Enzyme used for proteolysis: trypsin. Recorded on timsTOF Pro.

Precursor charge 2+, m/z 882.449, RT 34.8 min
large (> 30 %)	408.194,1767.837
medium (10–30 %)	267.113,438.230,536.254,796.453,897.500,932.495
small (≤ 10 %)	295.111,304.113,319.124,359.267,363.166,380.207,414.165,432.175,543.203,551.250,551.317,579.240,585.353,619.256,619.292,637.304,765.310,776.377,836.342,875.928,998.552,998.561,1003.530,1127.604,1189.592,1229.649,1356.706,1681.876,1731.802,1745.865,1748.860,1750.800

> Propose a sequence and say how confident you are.
1. M(ox)FIQTETTPNPEVLK: 99%

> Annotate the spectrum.
359.267 (y3), 585.353 (y5), 796.453 (y7), 897.500 (y8), 998.552 (y9), 1127.604 (y10), 1356.706 (y12), 295.111 (b2), 408.194 (b3), 536.254 (b4), 637.304 (b5), 619.292 (b5-H2O), 267.113 (a2), 380.207 (a3)

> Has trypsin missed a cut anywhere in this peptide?
None were missed.

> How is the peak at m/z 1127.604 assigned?
Ion y10 is the peak at m/z 1127.604: the last 10 residues (ETTPNPEVLK), charge 1+.

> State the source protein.
Mitochondrial-type Fe-S cluster assembly protein NFU (CCNA_00060, A0A0H3C5V1), residues 1 to 15.